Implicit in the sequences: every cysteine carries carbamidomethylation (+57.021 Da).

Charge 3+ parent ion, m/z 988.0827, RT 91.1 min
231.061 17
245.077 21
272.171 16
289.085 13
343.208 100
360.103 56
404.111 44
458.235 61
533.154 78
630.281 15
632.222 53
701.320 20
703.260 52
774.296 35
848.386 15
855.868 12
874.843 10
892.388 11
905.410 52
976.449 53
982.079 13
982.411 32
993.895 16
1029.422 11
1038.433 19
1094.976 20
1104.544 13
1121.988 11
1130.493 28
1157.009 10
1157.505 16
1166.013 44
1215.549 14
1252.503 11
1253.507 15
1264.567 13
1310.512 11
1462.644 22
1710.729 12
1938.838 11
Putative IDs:
1. MDDEVAALVIDNGS[Phospho]GMCKAGFAGDDAPR 90%
Monoisotopic mass: 2961.2344 Da; Cleavages seen: 10 of 27; Observed mass: 2961.226 Da; Order not fixed by the main ion series: M1-M16, G23-D24, P27-R28
Annotation: DD internal at 231.061 | DE internal at 245.077 | y2 at 272.171 | y3 at 343.208 | DDE internal at 360.103 | y4 at 458.235 | y6 at 630.281 | y7 at 701.320 | y8 at 848.386 | y9 at 905.410 | y10 at 976.449 | prec-H2O 3+ at 982.079 | prec-NH3 3+ at 982.411 | b18 2+ at 993.895 | b19 2+ at 1029.422 | y11 at 1104.544 | y12 at 1264.567 | b25 2+ at 1310.512

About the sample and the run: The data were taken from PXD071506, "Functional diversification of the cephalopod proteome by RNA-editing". The study's record names Homo sapiens and Doryteuthis pealeii. Protein digestion was performed with trypsin. MS2 spectra: HCD, acquired on Orbitrap Exploris 480.